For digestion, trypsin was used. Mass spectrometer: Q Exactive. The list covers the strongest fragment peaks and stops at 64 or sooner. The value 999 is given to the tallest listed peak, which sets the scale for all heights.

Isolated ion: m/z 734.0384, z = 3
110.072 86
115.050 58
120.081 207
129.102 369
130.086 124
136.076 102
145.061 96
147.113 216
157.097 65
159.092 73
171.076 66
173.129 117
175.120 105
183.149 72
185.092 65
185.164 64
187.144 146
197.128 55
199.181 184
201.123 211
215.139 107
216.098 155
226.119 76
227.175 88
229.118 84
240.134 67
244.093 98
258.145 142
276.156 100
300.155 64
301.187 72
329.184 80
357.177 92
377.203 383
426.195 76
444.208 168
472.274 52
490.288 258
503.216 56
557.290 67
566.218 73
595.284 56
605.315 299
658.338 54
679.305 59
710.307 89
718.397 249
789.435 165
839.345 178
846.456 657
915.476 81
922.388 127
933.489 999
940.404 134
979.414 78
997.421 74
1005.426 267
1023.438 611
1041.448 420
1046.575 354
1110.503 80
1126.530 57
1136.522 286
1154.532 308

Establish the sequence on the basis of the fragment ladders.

Precursor m/z 734.0384, charge 3+, neutral mass 2199.093 Da.

Take water plus a proton (19.018) as the start and read the y series from the C-terminus:
y1 147.113: +128.095 = K
y2 276.156: +129.043 = E
y3 377.203: +101.047 = T
y4 490.288: +113.085 = L/I
y5 605.315: +115.027 = D
y6 718.397: +113.082 = L/I
y7 789.435: +71.038 = A
y8 846.456: +57.021 = G
y9 933.489: +87.033 = S
y10 1046.575: +113.086 = L/I
MH+ exceeds the last y ion by 1153.53, corresponding to residues not identified by this step

Series: b; read from: N-terminus; start: a proton (1.007):
b ion 115.050: +114.043 = possibly N, or G + G
b ion 244.093: +129.043 = E
b ion 357.177: +113.084 = L/I
b ion 595.284: +238.107 = a gap (could be H + T, in either order)
b ion 710.307: +115.023 = D
b ion 839.345: +129.038 = E
b ion 940.404: +101.059 = T
b ion 1041.448: +101.044 = T
b ion 1154.532: +113.084 = L/I

Combined: [114.043 Da]EL[238.107 Da]DETTLLSGALDLTEK. These steps give only the mass of each gap. Read L as L or I.

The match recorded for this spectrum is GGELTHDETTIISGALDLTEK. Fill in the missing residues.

GG accounts for the 114.043 gap (calc. 114.043).
TH accounts for the 238.107 gap (calc. 238.107).
Calculated mass 2199.091 Da; observed 2199.093 Da.

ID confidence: 99%
Peaks accounted for: y9 (933.489); y8 (846.456); b10-H2O (1023.438); b10 (1041.448); y3 (377.203); y1-H2O (129.102); y10 (1046.575); b11 (1154.532); y5 (605.315); b11-H2O (1136.522); y4 (490.288); y6 (718.397); y1 (147.113); internal-IS (201.123); internal-II-CO (199.181); b8 (839.345); y7 (789.435); a3 (216.098); internal-LT-CO (187.144); y2-H2O (258.145); b9 (940.404); b9-H2O (922.388); y1-NH3 (130.086); internal-IS-CO (173.129); internal-LT (215.139); y2 (276.156); b3 (244.093); internal-SG (145.061); b4 (357.177); b7 (710.307); internal-II (227.175); immonium H (110.072); internal-LD (229.118); y9-H2O (915.476); a4 (329.184); internal-GEL (300.155); b2 (115.050); a11 (1126.530); b6 (595.284); internal-LT-H2O (197.128); y4-H2O (472.274)